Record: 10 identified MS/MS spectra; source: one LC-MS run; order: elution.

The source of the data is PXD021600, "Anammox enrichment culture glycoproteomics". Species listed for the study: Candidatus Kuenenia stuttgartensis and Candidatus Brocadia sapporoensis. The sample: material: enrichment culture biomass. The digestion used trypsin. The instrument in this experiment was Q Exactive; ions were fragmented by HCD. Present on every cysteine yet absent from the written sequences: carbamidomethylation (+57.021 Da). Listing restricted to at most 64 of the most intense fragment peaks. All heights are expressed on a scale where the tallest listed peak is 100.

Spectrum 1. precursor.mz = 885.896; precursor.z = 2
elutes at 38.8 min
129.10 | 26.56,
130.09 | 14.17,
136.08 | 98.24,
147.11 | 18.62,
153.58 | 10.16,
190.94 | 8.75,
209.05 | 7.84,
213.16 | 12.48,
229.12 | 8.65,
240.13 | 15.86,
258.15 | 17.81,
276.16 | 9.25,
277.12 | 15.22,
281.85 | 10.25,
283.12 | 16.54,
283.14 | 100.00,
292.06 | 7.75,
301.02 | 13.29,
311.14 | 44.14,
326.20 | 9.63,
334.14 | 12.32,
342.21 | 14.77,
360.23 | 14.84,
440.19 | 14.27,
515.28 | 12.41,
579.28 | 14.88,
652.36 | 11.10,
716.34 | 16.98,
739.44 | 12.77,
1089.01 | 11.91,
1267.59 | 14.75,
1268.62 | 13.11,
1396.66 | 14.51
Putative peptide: YFEGDWKEHGM[Oxidation]VEK, high, 90%
Explained intensity: 68%; Cleavages seen: 6 of 13; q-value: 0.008; Taxon: Kuenenia stuttgartiensis; Order not fixed by the main ion series: Y1-F2, G4-E8, G10-V12
Peak identities: 147.11 -> y1 +K, 276.16 -> y2 +E, 579.28 -> y5 +GM[Oxidation]V, 716.34 -> y6 +H, 311.14 -> b2 +YF, 440.19 -> b3 +E, 129.10 -> y1-H2O, 130.09 -> y1-NH3, 258.15 -> y2-H2O, 515.28 -> y5-CH4SO, 1396.66 -> y12-CH4SO, 283.14 -> a2, 229.12 -> internal VE, 277.12 -> internal FE, 334.14 -> internal FEG, 136.08 -> Y immonium

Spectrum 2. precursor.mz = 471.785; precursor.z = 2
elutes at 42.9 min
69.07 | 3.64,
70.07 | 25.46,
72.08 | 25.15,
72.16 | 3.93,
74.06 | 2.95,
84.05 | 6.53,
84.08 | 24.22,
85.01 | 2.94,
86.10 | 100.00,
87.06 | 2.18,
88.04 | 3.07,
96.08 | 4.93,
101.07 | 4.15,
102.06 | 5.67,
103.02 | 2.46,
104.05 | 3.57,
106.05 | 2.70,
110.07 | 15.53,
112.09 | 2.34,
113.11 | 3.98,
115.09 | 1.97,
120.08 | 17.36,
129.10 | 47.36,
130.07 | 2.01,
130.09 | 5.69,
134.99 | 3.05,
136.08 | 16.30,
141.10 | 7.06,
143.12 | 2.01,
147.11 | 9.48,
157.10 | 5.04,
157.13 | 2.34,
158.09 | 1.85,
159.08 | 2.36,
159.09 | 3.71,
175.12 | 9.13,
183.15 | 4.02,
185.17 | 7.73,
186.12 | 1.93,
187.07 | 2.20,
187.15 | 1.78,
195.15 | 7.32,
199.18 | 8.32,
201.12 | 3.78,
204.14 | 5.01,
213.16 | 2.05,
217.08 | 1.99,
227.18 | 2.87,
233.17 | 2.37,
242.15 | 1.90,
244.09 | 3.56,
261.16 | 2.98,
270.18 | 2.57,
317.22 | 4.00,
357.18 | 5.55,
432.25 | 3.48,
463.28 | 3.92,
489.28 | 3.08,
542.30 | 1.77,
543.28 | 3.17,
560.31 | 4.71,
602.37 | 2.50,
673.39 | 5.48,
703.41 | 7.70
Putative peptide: GVIIQDIGK, high, 90%
Explained intensity: 61%; Cleavages seen: 7 of 8; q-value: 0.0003; Order not fixed by the main ion series: G1-V2
Peak identities: 147.11 -> y1 +K, 204.14 -> y2 +G, 317.22 -> y3 +I, 432.25 -> y4 +D, 560.31 -> y5 +Q, 673.39 -> y6 +I, 157.10 -> b2 +GV, 270.18 -> b3 +I, 130.09 -> y1-NH3, 186.12 -> y2-H2O, 542.30 -> y5-H2O, 543.28 -> y5-NH3, 129.10 -> a2, 463.28 -> parent-NH3(2+), 185.17 -> internal VI-CO, 199.18 -> internal II-CO, 213.16 -> internal VI, 227.18 -> internal II, 242.15 -> internal IQ, 244.09 -> internal QD, 357.18 -> internal IQD, 72.08 -> V immonium, 84.05 -> Q-NH3 immonium, 84.08 -> K-NH3 immonium, 86.10 -> L/I immonium, 88.04 -> D immonium, 101.07 -> Q immonium

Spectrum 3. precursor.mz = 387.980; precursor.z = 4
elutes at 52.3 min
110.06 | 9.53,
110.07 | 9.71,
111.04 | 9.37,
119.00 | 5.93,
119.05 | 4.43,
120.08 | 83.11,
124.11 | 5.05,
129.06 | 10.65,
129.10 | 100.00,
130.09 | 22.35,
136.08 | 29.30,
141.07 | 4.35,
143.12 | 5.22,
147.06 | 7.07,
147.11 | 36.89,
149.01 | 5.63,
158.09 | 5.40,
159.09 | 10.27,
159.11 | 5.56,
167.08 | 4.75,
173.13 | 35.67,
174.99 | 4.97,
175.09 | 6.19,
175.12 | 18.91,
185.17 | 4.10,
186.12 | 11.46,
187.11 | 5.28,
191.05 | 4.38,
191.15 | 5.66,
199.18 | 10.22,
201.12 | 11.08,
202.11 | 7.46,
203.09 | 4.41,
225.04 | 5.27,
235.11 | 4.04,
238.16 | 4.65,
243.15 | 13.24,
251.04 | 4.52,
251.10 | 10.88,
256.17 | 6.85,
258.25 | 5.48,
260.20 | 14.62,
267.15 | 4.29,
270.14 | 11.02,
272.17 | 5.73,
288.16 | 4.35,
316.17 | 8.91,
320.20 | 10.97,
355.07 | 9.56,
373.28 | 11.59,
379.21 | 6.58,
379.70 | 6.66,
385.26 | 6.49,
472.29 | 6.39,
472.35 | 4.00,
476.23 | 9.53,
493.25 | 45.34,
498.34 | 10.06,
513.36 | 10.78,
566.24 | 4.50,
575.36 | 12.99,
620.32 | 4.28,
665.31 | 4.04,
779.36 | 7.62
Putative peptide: GKPEAHMVNLVLLK, high, 90%
Explained intensity: 28%; Cleavages seen: 6 of 13; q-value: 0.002; Taxon: Kuenenia stuttgartiensis; Order not fixed by the main ion series: G1-K2, P3-H6, M7-L10
Peak identities: 147.11 -> y1 +K, 260.20 -> y2 +L, 373.28 -> y3 +L, 472.35 -> y4 +V, 186.12 -> b2 +GK, 620.32 -> b6, 129.10 -> y1-H2O, 130.09 -> y1-NH3, 110.07 -> H immonium

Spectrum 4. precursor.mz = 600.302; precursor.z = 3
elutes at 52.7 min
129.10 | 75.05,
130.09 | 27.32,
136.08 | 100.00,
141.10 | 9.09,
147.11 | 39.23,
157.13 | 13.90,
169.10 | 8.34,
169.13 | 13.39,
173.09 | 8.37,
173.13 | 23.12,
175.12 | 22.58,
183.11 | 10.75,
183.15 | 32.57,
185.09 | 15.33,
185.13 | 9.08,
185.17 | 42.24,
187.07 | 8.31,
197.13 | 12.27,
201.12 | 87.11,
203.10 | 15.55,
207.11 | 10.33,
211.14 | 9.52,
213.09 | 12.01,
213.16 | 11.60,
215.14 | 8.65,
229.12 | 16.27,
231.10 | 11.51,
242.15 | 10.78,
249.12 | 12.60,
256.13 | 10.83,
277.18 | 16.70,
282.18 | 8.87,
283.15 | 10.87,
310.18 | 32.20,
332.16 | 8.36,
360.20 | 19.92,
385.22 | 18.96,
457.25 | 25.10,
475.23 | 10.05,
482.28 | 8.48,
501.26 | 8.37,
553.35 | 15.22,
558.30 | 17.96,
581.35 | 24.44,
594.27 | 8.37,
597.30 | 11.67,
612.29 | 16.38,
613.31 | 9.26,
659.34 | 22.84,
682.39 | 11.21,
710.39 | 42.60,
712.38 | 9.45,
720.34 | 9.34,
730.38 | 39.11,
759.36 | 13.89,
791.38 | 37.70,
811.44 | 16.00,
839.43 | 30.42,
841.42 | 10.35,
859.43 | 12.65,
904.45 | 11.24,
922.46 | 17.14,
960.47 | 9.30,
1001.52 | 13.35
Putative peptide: LDRPVEETEATTFYK, very high, 99%
Explained intensity: 63%; Cleavages seen: 13 of 14; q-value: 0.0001; Order not fixed by the main ion series: L1-D2
Peak identities: 147.11 -> y1 +K, 310.18 -> y2 +Y, 457.25 -> y3 +F, 558.30 -> y4 +T, 659.34 -> y5 +T, 730.38 -> y6 +A, 859.43 -> y7 +E, 960.47 -> y8 +T, 229.12 -> b2 +LD, 385.22 -> b3 +R, 482.28 -> b4 +P, 581.35 -> b5 +V, 710.39 -> b6 +E, 839.43 -> b7 +E, 129.10 -> y1-H2O, 130.09 -> y1-NH3, 841.42 -> y7-H2O, 922.46 -> b8-H2O, 201.12 -> a2, 553.35 -> a5, 682.39 -> a6, 811.44 -> a7, 169.13 -> internal PV-CO, 173.09 -> internal AT, 185.09 -> internal TT-H2O, 197.13 -> internal PV, 203.10 -> internal TT, 213.09 -> internal ET-H2O, 231.10 -> internal ET, 249.12 -> internal TF, 136.08 -> Y immonium

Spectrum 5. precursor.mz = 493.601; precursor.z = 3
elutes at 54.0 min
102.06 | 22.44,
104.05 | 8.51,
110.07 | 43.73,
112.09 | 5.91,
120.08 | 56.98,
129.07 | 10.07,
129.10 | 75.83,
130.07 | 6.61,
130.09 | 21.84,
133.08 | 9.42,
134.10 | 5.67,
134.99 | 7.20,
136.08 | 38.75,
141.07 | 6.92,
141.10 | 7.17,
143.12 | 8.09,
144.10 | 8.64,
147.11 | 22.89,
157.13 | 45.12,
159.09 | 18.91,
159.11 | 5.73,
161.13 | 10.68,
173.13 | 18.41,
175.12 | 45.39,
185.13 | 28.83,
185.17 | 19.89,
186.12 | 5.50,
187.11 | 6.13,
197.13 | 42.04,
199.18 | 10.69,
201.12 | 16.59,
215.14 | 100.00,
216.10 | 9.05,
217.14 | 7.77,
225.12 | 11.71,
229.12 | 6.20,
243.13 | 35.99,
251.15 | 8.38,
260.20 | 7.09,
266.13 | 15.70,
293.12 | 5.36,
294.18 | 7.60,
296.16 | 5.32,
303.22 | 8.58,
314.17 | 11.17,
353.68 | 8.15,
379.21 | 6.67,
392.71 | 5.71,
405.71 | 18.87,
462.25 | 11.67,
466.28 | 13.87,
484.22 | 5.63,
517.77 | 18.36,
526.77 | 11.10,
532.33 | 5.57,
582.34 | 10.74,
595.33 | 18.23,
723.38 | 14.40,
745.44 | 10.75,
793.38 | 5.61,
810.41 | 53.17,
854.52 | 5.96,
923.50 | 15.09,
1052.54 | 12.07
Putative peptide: ELALEISQEYKR, very high, 99%
Explained intensity: 54%; Cleavages seen: 10 of 11; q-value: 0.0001; Taxon: Kuenenia stuttgartiensis; Order not fixed by the main ion series: E1-L2
Peak identities: 175.12 -> y1 +R, 303.22 -> y2 +K, 466.28 -> y3 +Y, 595.33 -> y4 +E, 723.38 -> y5 +Q, 810.41 -> y6 +S, 405.71 -> y6(2+), 923.50 -> y7 +I, 462.25 -> y7(2+), 1052.54 -> y8 +E, 526.77 -> y8(2+), 243.13 -> b2 +EL, 314.17 -> b3 +A, 353.68 -> y5-NH3(2+), 793.38 -> y6-NH3, 517.77 -> y8-H2O(2+), 225.12 -> b2-H2O, 296.16 -> b3-H2O, 102.06 -> a1, 215.14 -> a2, 157.13 -> internal LA-CO, 173.13 -> internal IS-CO, 185.13 -> internal LA, 201.12 -> internal IS, 216.10 -> internal SQ, 293.12 -> internal EY, 112.09 -> R-NH3 immonium, 136.08 -> Y immonium

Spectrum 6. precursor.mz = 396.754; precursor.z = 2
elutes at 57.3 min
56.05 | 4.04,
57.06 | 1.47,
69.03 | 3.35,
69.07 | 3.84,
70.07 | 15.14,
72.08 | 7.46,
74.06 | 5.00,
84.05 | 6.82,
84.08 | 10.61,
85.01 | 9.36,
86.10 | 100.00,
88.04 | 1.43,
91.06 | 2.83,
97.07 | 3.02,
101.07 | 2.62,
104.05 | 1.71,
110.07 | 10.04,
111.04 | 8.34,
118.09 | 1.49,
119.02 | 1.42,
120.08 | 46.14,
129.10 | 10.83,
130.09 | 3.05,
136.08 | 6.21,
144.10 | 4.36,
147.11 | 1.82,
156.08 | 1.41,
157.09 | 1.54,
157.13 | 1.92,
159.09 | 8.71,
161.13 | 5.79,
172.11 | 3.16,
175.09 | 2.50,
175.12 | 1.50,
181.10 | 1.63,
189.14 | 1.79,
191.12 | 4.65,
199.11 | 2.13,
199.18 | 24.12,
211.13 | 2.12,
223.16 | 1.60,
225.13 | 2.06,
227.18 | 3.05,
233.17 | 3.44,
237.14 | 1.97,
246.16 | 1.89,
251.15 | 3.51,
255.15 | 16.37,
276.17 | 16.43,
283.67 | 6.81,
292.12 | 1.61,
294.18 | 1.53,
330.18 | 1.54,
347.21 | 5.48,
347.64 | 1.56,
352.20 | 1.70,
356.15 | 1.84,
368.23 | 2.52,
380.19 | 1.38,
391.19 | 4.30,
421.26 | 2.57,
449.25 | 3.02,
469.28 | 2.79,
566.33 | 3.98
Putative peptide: LIPTLHV, high, 95%
Explained intensity: 50%; Cleavages seen: 5 of 6; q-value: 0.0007; Taxon: Kuenenia stuttgartiensis; Order not fixed by the main ion series: none
Peak identities: 118.09 -> y1 +V, 255.15 -> y2 +H, 368.23 -> y3 +L, 469.28 -> y4 +T, 566.33 -> y5 +P, 283.67 -> y5(2+), 227.18 -> b2 +LI, 237.14 -> y2-H2O, 199.18 -> a2, 181.10 -> internal PT-H2O, 199.11 -> internal PT, 223.16 -> internal LH-CO, 251.15 -> internal LH, 352.20 -> internal TLH, 449.25 -> internal PTLH, 70.07 -> P immonium, 72.08 -> V immonium, 74.06 -> T immonium, 86.10 -> L/I immonium, 110.07 -> H immonium

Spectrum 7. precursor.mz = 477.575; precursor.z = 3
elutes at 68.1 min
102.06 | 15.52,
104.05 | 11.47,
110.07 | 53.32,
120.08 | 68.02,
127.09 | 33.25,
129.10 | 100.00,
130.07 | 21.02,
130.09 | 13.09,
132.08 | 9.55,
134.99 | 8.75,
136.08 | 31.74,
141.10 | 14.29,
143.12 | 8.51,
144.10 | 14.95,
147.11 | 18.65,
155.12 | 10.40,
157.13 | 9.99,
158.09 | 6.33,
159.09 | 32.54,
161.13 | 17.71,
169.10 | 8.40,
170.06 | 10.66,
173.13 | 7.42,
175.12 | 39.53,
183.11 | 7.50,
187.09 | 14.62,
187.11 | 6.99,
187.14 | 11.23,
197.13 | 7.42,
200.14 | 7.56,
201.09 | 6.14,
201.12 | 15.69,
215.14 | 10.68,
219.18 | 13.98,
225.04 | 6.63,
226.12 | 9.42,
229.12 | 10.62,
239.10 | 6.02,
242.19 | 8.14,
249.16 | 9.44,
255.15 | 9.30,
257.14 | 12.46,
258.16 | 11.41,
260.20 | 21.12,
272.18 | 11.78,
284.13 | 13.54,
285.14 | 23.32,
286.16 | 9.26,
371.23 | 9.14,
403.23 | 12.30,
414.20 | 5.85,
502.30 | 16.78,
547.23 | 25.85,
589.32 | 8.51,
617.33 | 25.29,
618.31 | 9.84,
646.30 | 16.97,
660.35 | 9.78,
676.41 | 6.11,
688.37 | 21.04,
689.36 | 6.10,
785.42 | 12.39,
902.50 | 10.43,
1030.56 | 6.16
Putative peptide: HFFDVPADVVER, very high, 99%
Explained intensity: 36%; Cleavages seen: 8 of 11; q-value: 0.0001; Order not fixed by the main ion series: H1-F2, F3-D4, V10-E11
Peak identities: 175.12 -> y1 +R, 403.23 -> y3 +VE, 502.30 -> y4 +V, 617.33 -> y5 +D, 688.37 -> y6 +A, 785.42 -> y7 +P, 285.14 -> b2 +HF, 547.23 -> b4 +FD, 646.30 -> b5 +V, 158.09 -> y1-NH3, 414.20 -> b3-H2O, 257.14 -> a2, 284.13 -> internal PAD, 102.06 -> E immonium, 110.07 -> H immonium, 120.08 -> F immonium

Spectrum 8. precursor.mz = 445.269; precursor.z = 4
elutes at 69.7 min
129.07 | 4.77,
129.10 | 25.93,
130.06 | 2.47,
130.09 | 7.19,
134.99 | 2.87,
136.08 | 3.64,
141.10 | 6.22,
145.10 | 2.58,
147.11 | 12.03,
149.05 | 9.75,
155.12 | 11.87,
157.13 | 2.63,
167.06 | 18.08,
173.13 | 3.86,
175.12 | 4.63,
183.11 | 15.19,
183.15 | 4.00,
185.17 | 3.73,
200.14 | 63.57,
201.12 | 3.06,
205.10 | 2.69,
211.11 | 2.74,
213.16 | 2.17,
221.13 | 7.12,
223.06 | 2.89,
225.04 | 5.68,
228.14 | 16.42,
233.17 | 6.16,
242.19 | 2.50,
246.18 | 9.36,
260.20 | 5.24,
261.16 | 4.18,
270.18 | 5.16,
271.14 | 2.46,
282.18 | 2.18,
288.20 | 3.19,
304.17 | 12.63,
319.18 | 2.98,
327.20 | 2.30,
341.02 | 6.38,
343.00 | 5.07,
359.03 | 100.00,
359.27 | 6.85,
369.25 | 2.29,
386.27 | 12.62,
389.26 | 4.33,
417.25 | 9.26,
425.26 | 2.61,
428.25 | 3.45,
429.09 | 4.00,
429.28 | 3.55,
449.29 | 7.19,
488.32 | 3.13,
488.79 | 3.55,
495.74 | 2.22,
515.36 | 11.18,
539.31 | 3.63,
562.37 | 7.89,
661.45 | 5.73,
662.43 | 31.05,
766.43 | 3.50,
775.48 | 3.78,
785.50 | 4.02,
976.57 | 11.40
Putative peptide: GAATFLLKPININHLR, high, 90%
Explained intensity: 7%; Cleavages seen: 7 of 15; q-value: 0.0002; Order not fixed by the main ion series: G1-A2, A3-K8, P9-I10, N11-I12
Peak identities: 175.12 -> y1 +R, 288.20 -> y2 +L, 425.26 -> y3 +H, 539.31 -> y4 +N, 766.43 -> y6 +NI, 976.57 -> y8 +PI, 488.79 -> y8(2+), 129.07 -> b2 +GA

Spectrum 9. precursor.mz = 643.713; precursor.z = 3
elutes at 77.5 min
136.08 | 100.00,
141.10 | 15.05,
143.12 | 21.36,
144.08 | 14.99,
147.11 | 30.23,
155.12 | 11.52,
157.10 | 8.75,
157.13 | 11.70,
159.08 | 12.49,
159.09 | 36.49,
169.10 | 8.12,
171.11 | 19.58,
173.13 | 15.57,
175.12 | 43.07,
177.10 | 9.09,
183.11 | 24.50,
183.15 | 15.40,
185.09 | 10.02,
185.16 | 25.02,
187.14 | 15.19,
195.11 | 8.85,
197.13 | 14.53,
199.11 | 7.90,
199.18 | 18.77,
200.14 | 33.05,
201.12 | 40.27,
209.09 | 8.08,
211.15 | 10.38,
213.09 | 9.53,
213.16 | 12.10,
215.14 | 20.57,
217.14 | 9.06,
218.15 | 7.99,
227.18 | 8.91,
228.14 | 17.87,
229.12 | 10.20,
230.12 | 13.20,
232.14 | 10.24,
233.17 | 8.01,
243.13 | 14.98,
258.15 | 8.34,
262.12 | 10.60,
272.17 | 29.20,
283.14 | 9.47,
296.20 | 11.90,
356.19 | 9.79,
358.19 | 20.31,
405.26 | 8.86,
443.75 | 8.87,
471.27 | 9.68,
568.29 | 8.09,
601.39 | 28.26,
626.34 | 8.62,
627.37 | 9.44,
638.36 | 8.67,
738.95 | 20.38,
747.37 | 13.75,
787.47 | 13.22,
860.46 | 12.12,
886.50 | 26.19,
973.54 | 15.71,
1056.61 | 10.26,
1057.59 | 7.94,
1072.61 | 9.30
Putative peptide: NLQPPPIIGIPENITGKK, high, 90%
Explained intensity: 16%; Cleavages seen: 6 of 17; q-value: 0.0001; Taxon: Kuenenia stuttgartiensis; Order not fixed by the main ion series: N1-L2, P5-I8, G9-I10, P11-K17
Peak identities: 147.11 -> y1 +K, 886.50 -> y8, 443.75 -> y8(2+), 1056.61 -> y10 +GI, 738.95 -> y14(2+), 787.47 -> y15(2+) +P, 228.14 -> b2 +NL, 356.19 -> b3 +Q, 200.14 -> a2

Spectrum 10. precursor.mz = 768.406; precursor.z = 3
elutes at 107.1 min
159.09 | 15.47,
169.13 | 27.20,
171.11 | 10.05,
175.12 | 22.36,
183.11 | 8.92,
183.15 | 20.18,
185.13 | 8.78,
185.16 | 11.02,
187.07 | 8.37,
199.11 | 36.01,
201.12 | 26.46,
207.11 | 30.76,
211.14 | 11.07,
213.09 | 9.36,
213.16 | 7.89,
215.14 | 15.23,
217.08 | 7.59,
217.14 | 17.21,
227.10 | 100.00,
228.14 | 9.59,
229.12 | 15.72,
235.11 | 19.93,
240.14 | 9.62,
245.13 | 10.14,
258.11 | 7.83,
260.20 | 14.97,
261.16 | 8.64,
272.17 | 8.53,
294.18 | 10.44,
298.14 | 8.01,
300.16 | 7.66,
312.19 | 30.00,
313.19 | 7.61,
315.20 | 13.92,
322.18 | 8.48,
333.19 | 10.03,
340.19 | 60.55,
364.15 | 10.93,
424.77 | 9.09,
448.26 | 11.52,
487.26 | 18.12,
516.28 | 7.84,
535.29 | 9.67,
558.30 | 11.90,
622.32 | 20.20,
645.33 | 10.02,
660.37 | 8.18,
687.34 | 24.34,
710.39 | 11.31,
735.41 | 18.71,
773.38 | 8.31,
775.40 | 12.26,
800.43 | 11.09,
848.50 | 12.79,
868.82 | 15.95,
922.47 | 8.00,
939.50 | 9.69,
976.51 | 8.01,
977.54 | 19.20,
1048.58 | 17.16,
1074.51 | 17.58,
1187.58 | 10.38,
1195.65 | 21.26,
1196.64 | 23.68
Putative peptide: SFEVAIAEGVIISDVQENSPAK, high, 90%
Explained intensity: 15%; Cleavages seen: 8 of 21; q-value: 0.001; Taxon: Kuenenia stuttgartiensis; Order not fixed by the main ion series: S1-F2, V4-I11, S13-V15, N18-S19, P20-K22
Peak identities: 315.20 -> y3 +PAK, 516.28 -> y5 +NS, 645.33 -> y6 +E, 773.38 -> y7 +Q, 1074.51 -> y10 +SDV, 1187.58 -> y11 +I, 235.11 -> b2 +SF, 364.15 -> b3 +E, 201.12 -> y2-NH3, 207.11 -> a2